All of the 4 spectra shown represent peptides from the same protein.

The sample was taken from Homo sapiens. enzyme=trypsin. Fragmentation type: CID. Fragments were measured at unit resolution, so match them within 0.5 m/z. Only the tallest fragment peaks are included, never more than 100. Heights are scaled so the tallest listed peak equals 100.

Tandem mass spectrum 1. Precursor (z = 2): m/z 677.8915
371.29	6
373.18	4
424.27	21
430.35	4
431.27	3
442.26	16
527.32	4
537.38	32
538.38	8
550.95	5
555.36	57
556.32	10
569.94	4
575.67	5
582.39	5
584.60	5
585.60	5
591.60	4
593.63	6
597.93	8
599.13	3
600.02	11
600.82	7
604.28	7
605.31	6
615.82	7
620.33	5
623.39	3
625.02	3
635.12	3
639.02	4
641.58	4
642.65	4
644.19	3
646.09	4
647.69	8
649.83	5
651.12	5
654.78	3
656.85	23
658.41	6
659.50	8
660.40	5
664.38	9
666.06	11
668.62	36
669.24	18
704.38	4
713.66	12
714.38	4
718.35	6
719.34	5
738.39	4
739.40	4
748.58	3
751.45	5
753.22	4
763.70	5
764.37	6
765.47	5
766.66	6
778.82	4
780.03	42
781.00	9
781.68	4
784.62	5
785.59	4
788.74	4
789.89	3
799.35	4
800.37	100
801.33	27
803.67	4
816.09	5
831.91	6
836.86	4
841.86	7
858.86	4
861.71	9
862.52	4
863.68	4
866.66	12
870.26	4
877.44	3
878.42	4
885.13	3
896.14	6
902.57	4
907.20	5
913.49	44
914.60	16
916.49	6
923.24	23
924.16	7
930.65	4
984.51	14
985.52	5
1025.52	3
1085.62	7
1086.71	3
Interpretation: GVLTALPVSVADGR 99%
Marked peaks:
y6	604.28
y8	800.37
y9	913.49
y10	984.51
y11	1085.62
y12²⁺	600.02
b4	371.29
b5	442.26
b6	555.36
b8	751.45
b5-H2O	424.27
b6-H2O	537.38
a6	527.32
precursor-H2O²⁺	668.62
b6-H2O isotope	538.38
b6 isotope	556.32
y8 isotope	801.33
y9 isotope	914.60
y10 isotope	985.52
y11 isotope	1086.71

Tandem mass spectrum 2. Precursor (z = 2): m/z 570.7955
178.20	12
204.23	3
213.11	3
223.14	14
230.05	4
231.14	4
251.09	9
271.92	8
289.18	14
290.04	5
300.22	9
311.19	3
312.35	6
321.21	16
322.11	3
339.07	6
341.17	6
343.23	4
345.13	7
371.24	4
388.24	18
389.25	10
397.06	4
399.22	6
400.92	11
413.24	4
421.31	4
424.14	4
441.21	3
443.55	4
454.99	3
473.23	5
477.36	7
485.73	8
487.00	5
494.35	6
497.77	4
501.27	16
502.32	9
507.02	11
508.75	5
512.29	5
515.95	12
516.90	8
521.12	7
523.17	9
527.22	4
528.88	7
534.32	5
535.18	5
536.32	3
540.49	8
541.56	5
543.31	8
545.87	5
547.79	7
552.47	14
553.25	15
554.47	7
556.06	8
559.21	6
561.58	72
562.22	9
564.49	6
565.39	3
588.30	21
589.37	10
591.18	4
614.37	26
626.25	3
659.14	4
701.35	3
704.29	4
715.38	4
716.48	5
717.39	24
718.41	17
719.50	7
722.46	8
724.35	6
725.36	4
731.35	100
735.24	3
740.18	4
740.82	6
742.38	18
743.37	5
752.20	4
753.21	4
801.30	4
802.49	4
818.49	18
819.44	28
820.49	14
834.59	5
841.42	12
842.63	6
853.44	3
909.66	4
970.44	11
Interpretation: VAEVQIC[Carbamidomethyl]HGK 99%
Marked peaks:
y2	204.23
y3	341.17
y4	501.27
y5	614.37
y6	742.38
y7	841.42
y8	970.44
b3	300.22
b4	399.22
b5	527.22
a4	371.24
precursor-H2O²⁺	561.58
y6 isotope	743.37

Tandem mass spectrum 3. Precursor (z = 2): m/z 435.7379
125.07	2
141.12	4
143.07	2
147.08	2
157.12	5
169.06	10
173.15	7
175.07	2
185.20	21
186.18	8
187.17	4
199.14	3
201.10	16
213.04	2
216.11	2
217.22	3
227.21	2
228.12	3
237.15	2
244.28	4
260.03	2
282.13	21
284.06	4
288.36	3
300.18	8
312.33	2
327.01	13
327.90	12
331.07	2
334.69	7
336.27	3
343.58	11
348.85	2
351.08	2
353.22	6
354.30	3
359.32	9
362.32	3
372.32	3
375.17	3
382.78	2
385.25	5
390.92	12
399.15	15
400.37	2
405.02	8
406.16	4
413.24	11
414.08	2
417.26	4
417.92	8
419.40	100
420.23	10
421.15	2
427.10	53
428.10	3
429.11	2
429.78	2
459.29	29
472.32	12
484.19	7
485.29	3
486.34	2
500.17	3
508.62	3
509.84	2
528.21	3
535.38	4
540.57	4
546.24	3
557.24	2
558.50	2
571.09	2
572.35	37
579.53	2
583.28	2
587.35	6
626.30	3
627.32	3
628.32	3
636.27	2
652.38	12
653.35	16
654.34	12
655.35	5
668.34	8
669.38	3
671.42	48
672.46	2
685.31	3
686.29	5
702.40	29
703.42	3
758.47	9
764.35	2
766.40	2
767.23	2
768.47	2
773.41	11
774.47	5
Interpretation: PADDLALR 99%
Marked peaks:
y1	175.07
y3	359.32
y4	472.32
y5	587.35
y6	702.40
y7	773.41
b2	169.06
b3	284.06
b4	399.15
b6	583.28
y1-H2O	157.12
y6-NH3	685.31
a2	141.12
precursor-H2O²⁺	427.10
y6 isotope	703.42
y7 isotope	774.47

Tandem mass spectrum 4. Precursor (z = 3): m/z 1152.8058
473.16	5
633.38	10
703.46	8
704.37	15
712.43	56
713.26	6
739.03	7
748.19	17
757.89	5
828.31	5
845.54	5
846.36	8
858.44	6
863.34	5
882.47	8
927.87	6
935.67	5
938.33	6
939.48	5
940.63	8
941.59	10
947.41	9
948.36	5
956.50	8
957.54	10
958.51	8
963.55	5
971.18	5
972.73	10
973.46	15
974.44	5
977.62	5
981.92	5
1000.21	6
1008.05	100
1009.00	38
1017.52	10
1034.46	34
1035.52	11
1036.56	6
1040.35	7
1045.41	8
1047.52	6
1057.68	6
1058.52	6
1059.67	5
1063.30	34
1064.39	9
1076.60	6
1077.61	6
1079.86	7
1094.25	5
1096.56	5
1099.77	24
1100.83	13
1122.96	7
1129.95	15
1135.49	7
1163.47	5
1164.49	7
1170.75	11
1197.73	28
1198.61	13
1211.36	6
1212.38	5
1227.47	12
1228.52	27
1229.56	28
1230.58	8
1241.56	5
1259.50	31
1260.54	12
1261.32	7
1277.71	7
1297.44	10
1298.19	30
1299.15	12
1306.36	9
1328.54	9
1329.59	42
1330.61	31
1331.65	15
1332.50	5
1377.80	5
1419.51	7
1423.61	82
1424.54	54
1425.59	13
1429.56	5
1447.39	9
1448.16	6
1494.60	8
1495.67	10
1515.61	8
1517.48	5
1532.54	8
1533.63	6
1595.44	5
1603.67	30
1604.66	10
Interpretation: C[Carbamidomethyl]GEGC[Carbamidomethyl]GPQGC[Carbamidomethyl]PVC[Carbamidomethyl]LAEETAPYESNEAC[Carbamidomethyl]GQLR 99%
Marked peaks:
y5	633.38
y6	704.37
y8	947.41
y9	1034.46
y10	1163.47
y12	1423.61
y12²⁺	712.43
y13	1494.60
y19²⁺	1099.77
y21²⁺	1197.73
y22²⁺	1277.71
y23²⁺	1306.36
y26²⁺	1447.39
b8	846.36
b10	1063.30
b12	1259.50
b13	1419.51
b14	1532.54
b15	1603.67
b18²⁺	981.92
b8-H2O	828.31
b10-H2O	1045.41
b14-NH3	1515.61
b19²⁺ or y9-NH3	1017.52
y8 isotope	948.36
y9 isotope	1035.52
b10 isotope	1064.39
b12 isotope	1260.54
y12 isotope	1424.54
b14 isotope	1533.63
b15 isotope	1604.66

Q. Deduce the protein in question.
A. IgGFc-binding protein (FCGBP, Q9Y6R7).